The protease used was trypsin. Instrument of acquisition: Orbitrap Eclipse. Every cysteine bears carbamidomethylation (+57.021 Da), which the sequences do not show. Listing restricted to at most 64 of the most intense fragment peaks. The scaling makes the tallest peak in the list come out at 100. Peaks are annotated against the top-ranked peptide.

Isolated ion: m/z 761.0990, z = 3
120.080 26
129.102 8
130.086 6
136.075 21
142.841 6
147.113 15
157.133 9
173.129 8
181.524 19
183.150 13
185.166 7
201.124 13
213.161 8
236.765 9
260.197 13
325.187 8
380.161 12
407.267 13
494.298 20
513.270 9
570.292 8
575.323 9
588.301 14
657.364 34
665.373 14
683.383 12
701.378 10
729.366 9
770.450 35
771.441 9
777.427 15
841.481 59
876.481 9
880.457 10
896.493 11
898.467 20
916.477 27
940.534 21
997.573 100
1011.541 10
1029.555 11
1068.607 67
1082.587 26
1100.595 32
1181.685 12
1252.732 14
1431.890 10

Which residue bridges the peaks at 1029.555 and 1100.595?
For a gap of 71.040, the match is alanine (A), with residue mass 71.037.

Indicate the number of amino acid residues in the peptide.
Residues: 23.

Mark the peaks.
y9 997.573, y10 1068.607, y7 841.481, y6 770.450, y5 657.364, b12 1100.595, b10 916.477, b12-H2O 1082.587, imm(F) 120.080, imm(Y) 136.075, y8 940.534, b10-H2O 898.467, y4 494.298, y1 147.113, y12 1252.732, b6 588.301, b2 201.124, y2 260.197, y3 407.267, y11 1181.685, b7-H2O 683.383, b11 1029.555, b11-H2O 1011.541, b7 701.378, b5-H2O 513.270, b6-H2O 570.292, y1-H2O 129.102, a2 173.129, y1-NH3 130.086

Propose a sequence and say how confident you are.
ISTQTGIGTGIAIAGVALYSFIK - 99%

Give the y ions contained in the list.
y1, y2, y3, y4, y5, y6, y7, y8, y9, y10, y11 and y12.

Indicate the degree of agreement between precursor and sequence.
Expected m/z 761.0983; deviation +1.0 ppm.

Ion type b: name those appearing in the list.
b2, b6, b7, b10, b11 and b12.